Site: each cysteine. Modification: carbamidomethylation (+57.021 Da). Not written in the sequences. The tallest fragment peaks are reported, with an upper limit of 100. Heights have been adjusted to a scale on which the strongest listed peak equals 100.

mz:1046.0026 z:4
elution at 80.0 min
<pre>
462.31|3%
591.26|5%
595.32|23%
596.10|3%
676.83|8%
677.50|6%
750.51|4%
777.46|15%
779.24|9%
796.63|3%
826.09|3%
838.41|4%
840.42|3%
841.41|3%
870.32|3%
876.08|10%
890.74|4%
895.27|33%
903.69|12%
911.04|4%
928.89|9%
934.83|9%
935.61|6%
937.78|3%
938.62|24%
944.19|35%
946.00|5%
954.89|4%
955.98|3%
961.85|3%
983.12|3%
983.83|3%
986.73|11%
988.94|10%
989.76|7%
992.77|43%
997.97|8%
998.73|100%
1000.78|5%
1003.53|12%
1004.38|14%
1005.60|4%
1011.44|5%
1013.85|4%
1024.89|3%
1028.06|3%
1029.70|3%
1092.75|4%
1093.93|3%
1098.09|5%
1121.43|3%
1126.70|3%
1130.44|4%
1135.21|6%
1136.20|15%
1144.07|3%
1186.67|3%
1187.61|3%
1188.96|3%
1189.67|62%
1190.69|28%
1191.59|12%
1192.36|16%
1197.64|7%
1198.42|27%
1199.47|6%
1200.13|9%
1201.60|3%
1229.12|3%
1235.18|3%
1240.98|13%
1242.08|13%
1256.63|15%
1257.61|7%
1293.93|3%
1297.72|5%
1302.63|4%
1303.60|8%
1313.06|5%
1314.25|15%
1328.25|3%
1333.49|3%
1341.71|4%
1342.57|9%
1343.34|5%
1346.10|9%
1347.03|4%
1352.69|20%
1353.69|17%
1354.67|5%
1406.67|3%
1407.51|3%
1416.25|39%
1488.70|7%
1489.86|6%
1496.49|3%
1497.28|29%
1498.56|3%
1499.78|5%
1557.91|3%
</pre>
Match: VYTM[+15.9949]GPPREELSSRSVSLTCMINGFYPSDISVEWEK, 0.25 / VYTMGPPREELSSRSVSLTCM[+15.9949]INGFYPSDISVEWEK, 0.10
Identified fragments, taking the likeliest candidate: [(1189.67, "y10"), (944.19, "b25+++"), (1190.69, "y10 13C"), (595.32, "y10++"), (1352.69, "y11"), (1353.69, "y11 13C"), (777.46, "y6"), (1240.98, "b33+++"), (903.69, "b16++"), (1003.53, "b18++"), (876.08, "b23+++"), (779.24, "y13++"), (591.26, "y4"), (1499.78, "y12"), (1341.71, "b24++"), (462.31, "y3")]

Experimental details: Material from Mus musculus was analysed. Recorded for this sample: material: brain cortex; time: embryonic day 18. The enzyme used for digestion was trypsin. MS instrument: Orbitrap Exploris 480 | fragmentation: CID. Fragments were measured at unit resolution, so match them within 0.5 m/z.